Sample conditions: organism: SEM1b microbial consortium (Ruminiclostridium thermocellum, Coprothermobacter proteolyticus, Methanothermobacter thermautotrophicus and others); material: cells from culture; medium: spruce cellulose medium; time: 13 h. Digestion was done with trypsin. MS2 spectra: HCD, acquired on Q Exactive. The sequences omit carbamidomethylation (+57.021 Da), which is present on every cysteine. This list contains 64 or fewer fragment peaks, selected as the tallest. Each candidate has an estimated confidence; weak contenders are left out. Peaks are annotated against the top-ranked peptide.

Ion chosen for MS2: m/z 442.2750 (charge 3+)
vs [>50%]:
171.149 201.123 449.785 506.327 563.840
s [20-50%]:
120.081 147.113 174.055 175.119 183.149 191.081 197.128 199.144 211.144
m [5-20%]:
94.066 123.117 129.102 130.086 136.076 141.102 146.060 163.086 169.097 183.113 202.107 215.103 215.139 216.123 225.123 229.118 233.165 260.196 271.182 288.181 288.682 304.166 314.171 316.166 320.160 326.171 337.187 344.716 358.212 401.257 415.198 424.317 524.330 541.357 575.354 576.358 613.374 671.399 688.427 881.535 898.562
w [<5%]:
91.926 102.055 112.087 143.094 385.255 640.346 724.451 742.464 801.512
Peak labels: 112.09: imm R-NH3 | 120.08: imm F | 171.15: a2 | 175.12: y1 | 183.15: internal-LP-CO | 199.14: b2 | 201.12: internal-DL-CO | 211.14: internal-LP | 215.10: internal-VD | 229.12: internal-DL | 271.18: y4^2 | 314.17: b3 | 326.17: internal-DLP | 344.72: y5^2 | 358.21: internal-PLF | 401.26: y6^2 | 449.79: y7^2 | 506.33: y8^2 | 524.33: y4-NH3 | 541.36: y4 | 563.84: y9^2 | 613.37: y10^2 | 671.40: y5-NH3 | 688.43: y5 | 724.45: internal-PLFPIR | 801.51: y6 | 881.54: y7-NH3 | 898.56: y7
First choice: VVDLPLFPIRR
Chance of being right: 99%
Calculated monoisotopic mass: 1323.8027 Da
Error: +0.4 ppm
Explained intensity: 64%
Backbone bonds with an ion: 8 of 10
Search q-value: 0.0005
Protein match: Uncharacterized protein (COPRO5265_0783, B5Y8N3)
Protein positions: 194-204
Species: Coprothermobacter proteolyticus
Stretches of unproven order: P8-R10